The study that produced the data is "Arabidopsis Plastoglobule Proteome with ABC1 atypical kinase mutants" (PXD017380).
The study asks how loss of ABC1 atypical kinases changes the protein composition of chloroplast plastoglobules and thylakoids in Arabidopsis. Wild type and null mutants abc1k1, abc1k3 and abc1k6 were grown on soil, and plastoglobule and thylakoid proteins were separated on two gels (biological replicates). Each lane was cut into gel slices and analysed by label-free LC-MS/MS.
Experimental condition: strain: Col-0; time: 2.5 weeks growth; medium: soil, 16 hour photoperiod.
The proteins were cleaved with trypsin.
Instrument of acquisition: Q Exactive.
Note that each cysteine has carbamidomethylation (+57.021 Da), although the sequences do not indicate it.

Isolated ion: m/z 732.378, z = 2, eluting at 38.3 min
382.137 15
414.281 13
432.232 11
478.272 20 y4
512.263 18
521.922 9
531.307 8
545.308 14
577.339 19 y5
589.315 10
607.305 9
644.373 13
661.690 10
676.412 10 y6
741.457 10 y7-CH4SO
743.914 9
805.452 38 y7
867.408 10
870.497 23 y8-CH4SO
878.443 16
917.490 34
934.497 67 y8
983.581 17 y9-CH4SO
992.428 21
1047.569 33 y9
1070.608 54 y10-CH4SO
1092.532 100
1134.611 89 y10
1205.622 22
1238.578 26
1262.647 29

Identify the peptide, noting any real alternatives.
SGNASLEEVVM[Oxidation]ALK [confident, 99%]

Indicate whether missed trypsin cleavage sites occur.
Missed sites: 0.

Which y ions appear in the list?
y4, y5, y6, y7, y8, y9 and y10.

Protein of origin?
Methylthioalkylmalate synthase 1, chloroplastic (MAM1, Q9FG67), residues 326 to 339 (shared; other genes: 3).